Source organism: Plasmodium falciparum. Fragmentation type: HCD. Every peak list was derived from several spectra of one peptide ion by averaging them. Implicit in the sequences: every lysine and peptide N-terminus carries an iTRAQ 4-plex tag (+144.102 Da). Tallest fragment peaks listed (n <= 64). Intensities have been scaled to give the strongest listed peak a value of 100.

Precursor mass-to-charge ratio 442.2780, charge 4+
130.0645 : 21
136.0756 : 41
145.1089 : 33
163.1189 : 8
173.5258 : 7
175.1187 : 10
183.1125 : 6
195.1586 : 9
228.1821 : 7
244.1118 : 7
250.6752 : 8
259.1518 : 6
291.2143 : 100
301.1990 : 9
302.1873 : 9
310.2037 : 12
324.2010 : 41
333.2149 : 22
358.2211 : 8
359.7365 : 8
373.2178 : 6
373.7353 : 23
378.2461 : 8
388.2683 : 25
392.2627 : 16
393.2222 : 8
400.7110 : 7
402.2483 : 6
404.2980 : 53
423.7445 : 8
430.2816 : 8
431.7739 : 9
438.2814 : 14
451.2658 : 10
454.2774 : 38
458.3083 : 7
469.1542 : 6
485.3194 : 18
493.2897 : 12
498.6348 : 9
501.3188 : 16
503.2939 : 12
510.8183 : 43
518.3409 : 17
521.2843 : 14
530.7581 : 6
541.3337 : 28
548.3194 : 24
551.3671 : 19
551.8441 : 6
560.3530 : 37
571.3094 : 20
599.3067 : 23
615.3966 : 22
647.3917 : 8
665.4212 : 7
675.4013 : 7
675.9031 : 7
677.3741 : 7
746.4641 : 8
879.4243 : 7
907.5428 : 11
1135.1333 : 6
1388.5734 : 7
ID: KTEVILEAFRK, probability 0.98
Molecular formula: C73[13C]9H140N19[15N]3O20 | Bond coverage: 6 of 10 | Order taken from the database: T2-E3, L6-E7, A8-R10
Ion assignments: 291.21 is y1, 510.82 is y7++, 324.20 is b3++, 454.28 is y6++, 560.35 is y8++, 145.11 is whole tag, 373.74 is b4++, 333.21 is y4++, 907.54 is y6, 250.68 is b2-H2O++, 746.46 is b4, 430.28 is b5++, 647.39 is b3, 675.90 is y10++ isotope, 665.42 is y4, 675.40 is y10++, 551.84 is y8-NH3++